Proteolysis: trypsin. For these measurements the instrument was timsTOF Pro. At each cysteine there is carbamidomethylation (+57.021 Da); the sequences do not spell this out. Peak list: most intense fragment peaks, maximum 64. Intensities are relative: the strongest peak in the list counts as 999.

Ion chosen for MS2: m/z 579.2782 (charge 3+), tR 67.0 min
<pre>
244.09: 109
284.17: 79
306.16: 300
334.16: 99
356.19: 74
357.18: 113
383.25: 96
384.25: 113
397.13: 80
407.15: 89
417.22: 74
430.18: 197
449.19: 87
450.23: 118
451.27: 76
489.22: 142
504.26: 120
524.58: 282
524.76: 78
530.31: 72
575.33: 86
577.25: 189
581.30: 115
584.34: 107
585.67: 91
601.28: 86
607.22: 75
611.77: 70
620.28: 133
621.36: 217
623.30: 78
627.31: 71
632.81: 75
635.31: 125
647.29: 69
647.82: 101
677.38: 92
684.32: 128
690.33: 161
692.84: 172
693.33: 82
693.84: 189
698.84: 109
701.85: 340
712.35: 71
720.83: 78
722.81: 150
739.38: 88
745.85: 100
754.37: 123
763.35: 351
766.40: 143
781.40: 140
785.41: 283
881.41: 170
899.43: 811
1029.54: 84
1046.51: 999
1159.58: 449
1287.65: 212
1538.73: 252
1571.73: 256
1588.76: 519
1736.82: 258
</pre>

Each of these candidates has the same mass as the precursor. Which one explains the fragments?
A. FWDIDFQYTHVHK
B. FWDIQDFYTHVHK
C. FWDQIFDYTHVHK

The answer is C. Totals of matched b and y ions: 7 for A, 9 for B and 13 for C.

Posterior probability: 99%
Ion assignments:
y2 284.17
y5 621.36
y7 899.43
y7++ 450.23
y8 1046.51
y9 1159.58
y10 1287.65
y11++ 701.85
y12 1588.76
b2 334.16
b3 449.19
b4 577.25
b5 690.33
y6-H2O 766.40
y10-H2O++ 635.31
y11-H2O++ 692.84
y11-NH3++ 693.33
b12-H2O 1571.73
a2 306.16
internal DQ 244.09
internal DQI 357.18
internal WDQ 430.18